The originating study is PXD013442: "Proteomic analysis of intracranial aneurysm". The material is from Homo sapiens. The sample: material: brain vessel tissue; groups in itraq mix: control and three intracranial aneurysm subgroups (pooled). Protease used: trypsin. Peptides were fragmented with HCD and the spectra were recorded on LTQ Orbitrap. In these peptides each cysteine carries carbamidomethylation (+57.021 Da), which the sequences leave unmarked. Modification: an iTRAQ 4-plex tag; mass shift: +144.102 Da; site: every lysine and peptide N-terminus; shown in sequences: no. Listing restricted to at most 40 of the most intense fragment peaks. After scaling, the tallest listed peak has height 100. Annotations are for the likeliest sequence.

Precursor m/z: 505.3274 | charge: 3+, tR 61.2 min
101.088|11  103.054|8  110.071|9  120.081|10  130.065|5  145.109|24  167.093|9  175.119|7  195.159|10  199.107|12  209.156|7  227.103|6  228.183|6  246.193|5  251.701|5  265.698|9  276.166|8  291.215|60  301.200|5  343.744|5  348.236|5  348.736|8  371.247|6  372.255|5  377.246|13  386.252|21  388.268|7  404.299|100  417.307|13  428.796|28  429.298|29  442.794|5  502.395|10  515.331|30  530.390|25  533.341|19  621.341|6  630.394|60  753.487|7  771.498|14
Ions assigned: y_1 = 291.215, y_2 = 404.299, y_3 = 533.341, y_4 = 630.394, b_1 = 417.307, b_1^2 = 209.156, b_2 = 530.390, b_2^2 = 265.698, b_5 = 771.498, b_5^2 = 386.252, b_6^2 = 442.794, y_3-H2O = 515.331, b_4-H2O^2 = 348.736, b_5-H2O = 753.487, b_5-H2O^2 = 377.246, a_2 = 502.395, int(PE-CO) = 199.107, int(PE) = 227.103, tag ion = 145.109
Match: KIPSGLPELK
How sure: almost certain
Formula: C62[13C]9H124N15[15N]3O17; Calculated monoisotopic mass: 1512.9605 Da; Error: -0.1 ppm; Protein match: Asporin (ASPN, Q9BXN1); Protein's organism: Homo sapiens; Precursor neutral mass: 1512.960 Da; Residues whose order the peaks leave open: P3-G5